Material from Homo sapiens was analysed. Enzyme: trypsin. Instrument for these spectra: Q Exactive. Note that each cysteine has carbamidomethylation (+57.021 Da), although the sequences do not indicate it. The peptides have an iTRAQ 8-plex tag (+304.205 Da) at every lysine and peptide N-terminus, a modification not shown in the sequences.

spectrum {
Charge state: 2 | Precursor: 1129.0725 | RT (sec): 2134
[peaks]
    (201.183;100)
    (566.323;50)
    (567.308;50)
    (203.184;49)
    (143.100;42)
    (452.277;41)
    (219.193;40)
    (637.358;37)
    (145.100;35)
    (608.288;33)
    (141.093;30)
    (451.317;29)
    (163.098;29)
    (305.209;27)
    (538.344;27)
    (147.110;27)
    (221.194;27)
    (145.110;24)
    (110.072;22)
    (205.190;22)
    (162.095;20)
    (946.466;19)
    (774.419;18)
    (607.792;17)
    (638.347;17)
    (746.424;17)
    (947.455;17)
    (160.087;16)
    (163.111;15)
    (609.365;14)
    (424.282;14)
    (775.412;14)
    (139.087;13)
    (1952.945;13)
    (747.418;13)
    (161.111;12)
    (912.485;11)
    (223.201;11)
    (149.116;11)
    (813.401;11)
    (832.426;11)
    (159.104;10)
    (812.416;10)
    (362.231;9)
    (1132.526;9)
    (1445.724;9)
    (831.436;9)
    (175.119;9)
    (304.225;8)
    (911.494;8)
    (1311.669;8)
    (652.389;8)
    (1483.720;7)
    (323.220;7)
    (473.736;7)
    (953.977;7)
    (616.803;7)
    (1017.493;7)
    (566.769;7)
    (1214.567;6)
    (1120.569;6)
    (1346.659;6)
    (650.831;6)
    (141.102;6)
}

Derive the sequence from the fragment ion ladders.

The precursor sits at m/z 1129.0725 with charge 2+, so the neutral mass is 2256.130 Da.

We read the y series from the C-terminus, starting from water plus a proton (19.018):
y1 451.317: +432.299 = K(+304.21)
y2 538.344: +87.027 = S
y3 652.389: +114.045 = N
y4 812.416: +160.027 = C(+57.02)
y5 911.494: +99.078 = V
y? 1483.720: +572.226 = a gap of unknown composition
Delta (MH+ - last y): 773.42 = a gap of unknown composition

b-ion ladder, read starting at the N-terminus, from a single proton (1.007):
b1 452.277: +451.270 = F with the terminal +304.21
b2 566.323: +114.046 = N
b3 637.358: +71.035 = A
b4 774.419: +137.061 = H
b5 831.436: +57.017 = G
b6 946.466: +115.030 = D
b7 1017.493: +71.027 = A
b8 1132.526: +115.033 = a gap consistent with D
b10 1346.659: +214.133 = tentatively L/I + T, order unknown
b11 1445.724: +99.065 = V

Sequence with mass gaps: FNAHGDA[115.033][214.133]VCNSK.

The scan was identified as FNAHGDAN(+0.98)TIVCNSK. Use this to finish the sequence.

115.033: N(+0.98), 115.027 by calculation
214.133: TI, 214.132 by calculation
Peptide mass: 2256.142 Da (calculated).

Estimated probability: 98%
Fragment assignments:
110.072,imm H
305.209,cleaved tag
424.282,a_1
451.317,y_1
452.277,b_1
538.344,y_2
566.323,b_2
566.769,b_8 2+
608.288,b_9-H2O 2+
609.365,a_3
637.358,b_3
652.389,y_3
746.424,a_4
774.419,b_4
812.416,y_4
831.436,b_5
911.494,y_5
946.466,b_6
1017.493,b_7
1120.569,p-NH3 2+
1132.526,b_8
1311.669,y_9
1346.659,b_10
1445.724,b_11
1483.720,y_11